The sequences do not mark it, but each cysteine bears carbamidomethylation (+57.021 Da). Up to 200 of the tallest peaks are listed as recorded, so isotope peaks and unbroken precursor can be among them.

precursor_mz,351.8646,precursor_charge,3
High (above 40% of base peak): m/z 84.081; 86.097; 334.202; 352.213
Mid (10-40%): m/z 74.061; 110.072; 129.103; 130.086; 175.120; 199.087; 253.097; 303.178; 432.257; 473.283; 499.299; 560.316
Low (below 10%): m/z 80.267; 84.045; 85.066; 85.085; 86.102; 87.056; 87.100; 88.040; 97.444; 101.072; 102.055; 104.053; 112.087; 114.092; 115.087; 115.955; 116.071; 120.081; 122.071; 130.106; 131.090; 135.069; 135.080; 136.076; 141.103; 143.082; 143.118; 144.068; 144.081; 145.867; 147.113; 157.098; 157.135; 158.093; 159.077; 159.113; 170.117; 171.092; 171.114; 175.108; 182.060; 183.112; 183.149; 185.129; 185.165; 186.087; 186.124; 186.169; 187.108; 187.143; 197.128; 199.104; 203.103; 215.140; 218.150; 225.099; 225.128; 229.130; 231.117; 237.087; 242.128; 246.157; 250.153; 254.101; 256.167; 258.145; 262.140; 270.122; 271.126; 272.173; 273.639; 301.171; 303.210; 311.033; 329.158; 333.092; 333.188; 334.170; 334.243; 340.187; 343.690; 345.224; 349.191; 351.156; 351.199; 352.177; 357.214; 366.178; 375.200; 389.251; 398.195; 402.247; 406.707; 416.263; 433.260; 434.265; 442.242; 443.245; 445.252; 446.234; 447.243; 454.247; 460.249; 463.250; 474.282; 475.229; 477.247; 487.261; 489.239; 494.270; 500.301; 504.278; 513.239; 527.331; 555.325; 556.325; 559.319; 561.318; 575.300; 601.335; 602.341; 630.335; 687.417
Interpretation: KLDHSGLGAR (confidence 0.99)
Matched intensity: 31% | Cleavages seen: 9 of 9 | Species: Mus musculus | Neutral mass: 1052.572 Da
Ions assigned: 175.120 y1+, 246.157 y2+, 303.178 y3+, 416.263 y4+, 473.283 y5+, 560.316 y6+, 349.191 y7++, 406.707 y8++, 463.250 y9++, 357.214 b3+, 494.270 b4+, 158.093 y1-NH3+, 229.130 y2-NH3+, 398.195 y8-NH3++, 454.247 y9-H2O++, 340.187 b3-NH3+, 477.247 b4-NH3+, 258.145 SGL internal, 366.178 LDH internal, 84.081 imm K-NH3, 86.097 imm L/I, 88.040 imm D, 110.072 imm H, 112.087 imm R-NH3, 85.085 imm K-NH3 isotope, 87.100 imm L/I isotope, 474.282 y5+ isotope, 561.318 y6+ isotope

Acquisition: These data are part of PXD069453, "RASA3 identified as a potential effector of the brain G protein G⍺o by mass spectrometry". Sample: Mus musculus. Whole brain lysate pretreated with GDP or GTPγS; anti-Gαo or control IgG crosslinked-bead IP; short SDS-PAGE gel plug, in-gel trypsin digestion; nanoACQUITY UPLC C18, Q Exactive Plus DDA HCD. Sample conditions: material: whole brain lysate immunoprecipitate; treatment: control IgG IP; extract: gel plug in-gel tryptic digest. Proteins were subjected to digestion with trypsin. MS/MS on Q Exactive Plus, fragmentation by HCD.